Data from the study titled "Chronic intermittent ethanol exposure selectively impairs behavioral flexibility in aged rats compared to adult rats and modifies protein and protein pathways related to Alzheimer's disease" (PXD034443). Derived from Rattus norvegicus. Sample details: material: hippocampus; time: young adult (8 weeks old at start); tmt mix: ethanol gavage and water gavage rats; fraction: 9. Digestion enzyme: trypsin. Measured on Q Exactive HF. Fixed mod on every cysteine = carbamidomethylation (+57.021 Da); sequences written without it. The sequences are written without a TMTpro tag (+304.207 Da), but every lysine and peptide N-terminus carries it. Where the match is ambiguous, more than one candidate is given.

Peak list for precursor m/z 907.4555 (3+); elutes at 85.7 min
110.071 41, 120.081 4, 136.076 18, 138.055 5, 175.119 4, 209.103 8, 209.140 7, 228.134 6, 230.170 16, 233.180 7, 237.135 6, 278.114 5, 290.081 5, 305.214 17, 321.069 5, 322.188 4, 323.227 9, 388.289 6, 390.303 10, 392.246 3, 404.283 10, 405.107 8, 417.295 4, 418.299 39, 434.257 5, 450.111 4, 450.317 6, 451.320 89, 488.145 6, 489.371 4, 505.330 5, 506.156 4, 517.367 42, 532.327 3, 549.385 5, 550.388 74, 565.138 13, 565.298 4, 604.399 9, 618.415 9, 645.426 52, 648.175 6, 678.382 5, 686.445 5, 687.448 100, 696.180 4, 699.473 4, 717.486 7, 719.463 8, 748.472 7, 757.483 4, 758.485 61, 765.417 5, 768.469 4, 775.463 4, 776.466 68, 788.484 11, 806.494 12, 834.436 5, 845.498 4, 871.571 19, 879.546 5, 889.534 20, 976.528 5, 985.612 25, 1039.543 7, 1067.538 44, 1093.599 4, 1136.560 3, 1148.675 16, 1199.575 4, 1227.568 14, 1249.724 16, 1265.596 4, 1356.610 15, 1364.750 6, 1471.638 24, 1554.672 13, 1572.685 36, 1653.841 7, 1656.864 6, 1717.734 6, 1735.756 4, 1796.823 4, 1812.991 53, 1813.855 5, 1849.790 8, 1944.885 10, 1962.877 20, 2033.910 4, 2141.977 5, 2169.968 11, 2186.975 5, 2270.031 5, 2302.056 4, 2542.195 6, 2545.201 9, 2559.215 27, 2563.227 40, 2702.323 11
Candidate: LVQMMCCEDTYNLAHVK
Est. probability: 99%
Formula: C104[13C]14H192N26[15N]4O34S4
Calculated mass: 2719.3451 Da
Bonds covered: 16 of 16
Organism: Rattus norvegicus
Observed mass: 2719.345 Da
Order not fixed by the main ion series: none
Marked peaks: y1+ 451.320; y2+ 550.388; y3+ 687.448; y4+ 758.485; y5+ 871.571; y6+ 985.612; y7+ 1148.675; y8+ 1249.724; y9+ 1364.750; y12+ 1813.855; y13+ 1944.885; b1+ 418.299; b2+ 517.367; b3+ 645.426; b4+ 776.466; b6+ 1067.538; b7+ 1227.568; b8+ 1356.610; b9+ 1471.638; b10+ 1572.685; b11+ 1735.756; b12+ 1849.790; b13+ 1962.877; b14+ 2033.910; b16+ 2270.031; y12-NH3+ 1796.823; y15-NH3+ 2186.975; b10-H2O+ 1554.672; b11-H2O+ 1717.734; a1+ 390.303; a2+ 489.371; a4+ 748.472; a6+ 1039.543; a7+ 1199.575; internal AH 209.103; internal HV-CO 209.140; internal VQ 228.134; internal HV 237.135; internal YN 278.114; internal CE 290.081; internal CC 321.069; internal LAH 322.188; internal CED 405.107; internal CCE 450.111; internal CEDT 506.156; internal CCED 565.138; immonium H 110.071; immonium Y 136.076; tag ion 305.214